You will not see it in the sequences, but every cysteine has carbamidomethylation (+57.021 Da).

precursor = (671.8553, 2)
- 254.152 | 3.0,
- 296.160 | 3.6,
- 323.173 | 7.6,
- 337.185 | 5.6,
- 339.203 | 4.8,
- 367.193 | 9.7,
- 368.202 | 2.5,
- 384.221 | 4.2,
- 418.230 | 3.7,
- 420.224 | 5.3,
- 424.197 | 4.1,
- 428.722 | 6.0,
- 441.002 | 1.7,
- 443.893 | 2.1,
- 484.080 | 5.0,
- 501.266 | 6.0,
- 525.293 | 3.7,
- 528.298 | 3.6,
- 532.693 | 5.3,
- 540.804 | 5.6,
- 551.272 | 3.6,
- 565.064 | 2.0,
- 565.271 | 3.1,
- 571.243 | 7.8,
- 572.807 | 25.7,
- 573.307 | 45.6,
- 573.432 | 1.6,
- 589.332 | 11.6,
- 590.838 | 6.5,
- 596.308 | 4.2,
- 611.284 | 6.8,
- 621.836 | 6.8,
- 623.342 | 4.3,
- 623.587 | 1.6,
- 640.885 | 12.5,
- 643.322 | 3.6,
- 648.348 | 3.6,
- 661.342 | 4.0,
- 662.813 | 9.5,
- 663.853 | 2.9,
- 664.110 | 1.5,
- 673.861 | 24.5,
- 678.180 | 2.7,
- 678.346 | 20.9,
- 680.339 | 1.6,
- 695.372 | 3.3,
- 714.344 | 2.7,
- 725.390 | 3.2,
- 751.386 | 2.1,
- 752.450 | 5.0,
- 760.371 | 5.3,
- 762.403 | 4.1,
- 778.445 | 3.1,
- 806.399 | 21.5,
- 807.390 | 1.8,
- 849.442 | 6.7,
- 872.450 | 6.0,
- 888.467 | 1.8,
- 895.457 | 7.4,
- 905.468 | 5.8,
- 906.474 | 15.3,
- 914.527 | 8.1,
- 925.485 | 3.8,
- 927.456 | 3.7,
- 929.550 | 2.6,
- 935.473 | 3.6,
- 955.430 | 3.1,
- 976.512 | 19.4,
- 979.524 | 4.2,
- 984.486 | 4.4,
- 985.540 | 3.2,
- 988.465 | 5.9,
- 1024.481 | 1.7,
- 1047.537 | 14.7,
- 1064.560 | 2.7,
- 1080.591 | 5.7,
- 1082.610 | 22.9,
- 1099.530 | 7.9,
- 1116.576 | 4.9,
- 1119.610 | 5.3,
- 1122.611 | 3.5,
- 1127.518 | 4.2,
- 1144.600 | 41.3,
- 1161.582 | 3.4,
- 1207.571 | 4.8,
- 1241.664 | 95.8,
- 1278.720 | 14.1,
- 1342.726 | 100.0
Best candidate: TPPAAVQLM[+15.9949]EAAK, probability 99%
Formula: C58H99N15O19S | Calculated monoisotopic mass: 1341.6962 Da | Intensity explained: 38% | Bond coverage: 9 of 12 | Measured neutral mass: 1341.696 Da | Residues the ladder does not order: E10-K13
Peak assignments:
296.160	b3
337.185	internal PPAA
339.203	a4
367.193	b4
418.230	y4
420.224	b5-H2O
501.266	y5-CH4SO
540.804	y11-CH4SO^2
565.271	y5
572.807	y11^2
648.348	b7-NH3
678.346	y6
778.445	b8
806.399	y7
888.467	y8-NH3
905.468	y8
925.485	b9
976.512	y9
1047.537	y10
1144.600	y11
1241.664	y12

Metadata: Source species: Flavobacterium johnsoniae. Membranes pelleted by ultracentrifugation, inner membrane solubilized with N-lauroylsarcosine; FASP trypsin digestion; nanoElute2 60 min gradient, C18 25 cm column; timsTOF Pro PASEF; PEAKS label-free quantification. The proteins underwent trypsin digestion. The instrument was timsTOF Pro.